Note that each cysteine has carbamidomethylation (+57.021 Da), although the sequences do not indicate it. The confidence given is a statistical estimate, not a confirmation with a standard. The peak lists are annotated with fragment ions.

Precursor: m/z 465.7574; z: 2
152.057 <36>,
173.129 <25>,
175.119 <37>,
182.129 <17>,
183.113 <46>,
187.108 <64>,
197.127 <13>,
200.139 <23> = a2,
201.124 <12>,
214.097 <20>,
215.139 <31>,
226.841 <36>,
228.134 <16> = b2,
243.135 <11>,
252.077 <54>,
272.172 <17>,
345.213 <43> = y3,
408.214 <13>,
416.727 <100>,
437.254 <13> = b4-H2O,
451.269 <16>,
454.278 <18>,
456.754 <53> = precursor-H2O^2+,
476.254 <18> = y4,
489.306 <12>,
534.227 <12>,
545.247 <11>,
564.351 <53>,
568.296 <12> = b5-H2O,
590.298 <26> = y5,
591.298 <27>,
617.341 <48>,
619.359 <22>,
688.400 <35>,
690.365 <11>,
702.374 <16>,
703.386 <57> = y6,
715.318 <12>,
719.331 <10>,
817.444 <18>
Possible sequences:
  QVLNMPTK | high
PTMs: none | Chemical formula: C40H71N11O12S | Theoretical neutral mass: 929.5004 Da | Mass error: -0.2 ppm | Share of listed intensity explained: 23% | Cleavages seen: 4 of 7 | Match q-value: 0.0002 | Protein match: 3-octaprenyl-4-hydroxybenzoate carboxy-lyase (ubiD, P58194) | Measured neutral mass: 929.500 Da

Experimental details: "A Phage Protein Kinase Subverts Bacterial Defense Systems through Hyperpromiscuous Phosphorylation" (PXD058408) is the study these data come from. Derived from Escherichia coli. Experimental condition: material: cells. Enzymatic digestion was performed using trypsin. The technique used to fragment the peptides was HCD.